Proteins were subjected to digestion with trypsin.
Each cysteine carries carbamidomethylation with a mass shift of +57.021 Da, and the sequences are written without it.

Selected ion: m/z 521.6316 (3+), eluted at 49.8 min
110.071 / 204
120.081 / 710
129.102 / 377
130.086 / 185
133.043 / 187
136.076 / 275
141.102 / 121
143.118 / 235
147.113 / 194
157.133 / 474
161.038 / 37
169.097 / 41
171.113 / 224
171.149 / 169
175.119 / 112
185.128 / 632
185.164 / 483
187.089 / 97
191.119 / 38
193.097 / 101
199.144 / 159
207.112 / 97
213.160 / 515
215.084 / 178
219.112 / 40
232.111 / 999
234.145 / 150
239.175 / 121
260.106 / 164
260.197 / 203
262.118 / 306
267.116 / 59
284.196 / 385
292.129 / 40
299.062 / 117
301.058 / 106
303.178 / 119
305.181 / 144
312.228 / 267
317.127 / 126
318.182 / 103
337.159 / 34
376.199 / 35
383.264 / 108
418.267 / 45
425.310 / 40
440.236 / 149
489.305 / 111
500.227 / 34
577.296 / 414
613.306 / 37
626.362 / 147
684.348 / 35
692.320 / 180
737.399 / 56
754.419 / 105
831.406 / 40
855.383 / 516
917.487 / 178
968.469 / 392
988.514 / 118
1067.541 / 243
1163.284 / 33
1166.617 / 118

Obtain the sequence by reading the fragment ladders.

With a charge of 3+, the precursor at m/z 521.6316 amounts to 1561.873 Da as a neutral molecule.

y ions: C-terminus first, starting mass water plus a proton (19.018):
y1 175.119: +156.101 = R
y2 303.178: +128.059 = Q
y3 440.236: +137.058 = H
y4 577.296: +137.060 = H
y5 692.320: +115.024 = D
y6 855.383: +163.063 = Y
y7 968.469: +113.086 = L/I
y8 1067.541: +99.072 = V
Step from the final y ion to the whole peptide (MH+): 495.34 = an open gap

b ions: N-terminus first, starting mass one proton (1.007):
b2 185.128: +184.121 = a gap that could be A + L/I
b3 284.196: +99.068 = V

The complement of y 1067.541 lies 212.15 from b 284.196: a gap that could be L/I + V

Together the steps give (184.121 Da)V(212.15 Da)VLYDHHQR, with each open stretch written as its mass. L stands for leucine or isoleucine, which have the same mass.

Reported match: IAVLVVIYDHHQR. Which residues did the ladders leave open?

The gap of 184.121 is IA, calculated 184.121.
The gap of 212.15 is LV, calculated 212.152.
Whole peptide: calculated 1561.873 Da, measured 1561.873.

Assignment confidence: 0.99
Fragment matches: 110.071 immonium H; 136.076 immonium Y; 157.133 a2+; 175.119 y1+; 185.128 b2+; 284.196 b3+; 303.178 y2+; 312.228 int. VLV; 383.264 int. AVLV; 425.310 int. LVVI; 440.236 y3+; 577.296 y4+; 692.320 y5+; 855.383 y6+; 968.469 y7+; 1067.541 y8+
Likely interfering peptide: CVGLFAYQHAIASK/3 at m/z 522.27, with 147.113 y1+; 234.145 y2+; 260.106 b2+; 305.181 y3+; 317.127 b3+; 418.267 y4+; 489.305 y5+; 626.362 y6+; 754.419 y7+; 917.487 y8+; 988.514 y9+